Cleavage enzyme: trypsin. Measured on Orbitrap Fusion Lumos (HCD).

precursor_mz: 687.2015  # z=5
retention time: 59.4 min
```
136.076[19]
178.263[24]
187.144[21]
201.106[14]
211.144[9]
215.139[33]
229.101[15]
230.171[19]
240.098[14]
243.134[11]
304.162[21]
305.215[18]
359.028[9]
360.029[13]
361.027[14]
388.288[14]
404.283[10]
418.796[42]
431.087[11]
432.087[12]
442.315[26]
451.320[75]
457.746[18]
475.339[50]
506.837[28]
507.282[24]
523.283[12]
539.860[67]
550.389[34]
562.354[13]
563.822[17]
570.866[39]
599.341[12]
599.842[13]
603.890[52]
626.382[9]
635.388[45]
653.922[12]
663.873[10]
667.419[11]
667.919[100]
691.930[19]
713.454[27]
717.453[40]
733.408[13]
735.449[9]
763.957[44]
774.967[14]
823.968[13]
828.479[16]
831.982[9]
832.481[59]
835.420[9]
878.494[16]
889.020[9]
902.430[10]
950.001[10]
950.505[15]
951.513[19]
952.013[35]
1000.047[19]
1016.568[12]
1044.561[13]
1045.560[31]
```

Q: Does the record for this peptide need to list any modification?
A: Yes, the peptide is modified: a TMTpro tag on the N-terminus, a TMTpro tag on K2, a TMTpro tag on K18 and a TMTpro tag on K19.

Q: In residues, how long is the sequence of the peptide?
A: Peptide length = 19 residues.

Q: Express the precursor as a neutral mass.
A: Computed: 3430.971 Da. Method: (m/z − 1.00728) × 5.

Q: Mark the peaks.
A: 215.139 is internal LE-CO; 243.134 is internal LE; 305.215 is intact tag; 404.283 is b1; 418.796 is b2++; 442.315 is y2++; 451.320 is y1; 475.339 is b3++; 506.837 is y3++; 539.860 is b4++; 562.354 is y4-NH3++; 570.866 is y4++; 603.890 is b5++; 626.382 is y5-H2O++; 635.388 is y5++; 667.919 is b6++; 691.930 is y6++; 717.453 is b7++; 735.449 is y7++; 763.957 is y8++; 774.967 is b8++; 823.968 is b9-NH3++; 828.479 is y9++; 832.481 is b9++; 889.020 is b10++; 1000.047 is y12++; 1016.568 is b13-H2O++

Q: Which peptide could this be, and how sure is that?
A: (tmtpro)-VK(tmtpro)LEQQVDDLEGSLEQEK(tmtpro)K(tmtpro) (prob. 99%)

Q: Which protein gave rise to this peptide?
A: Myosin-6 (Myh6, Q02566), residues 1027 to 1045; number of other genes with the same peptide: 1.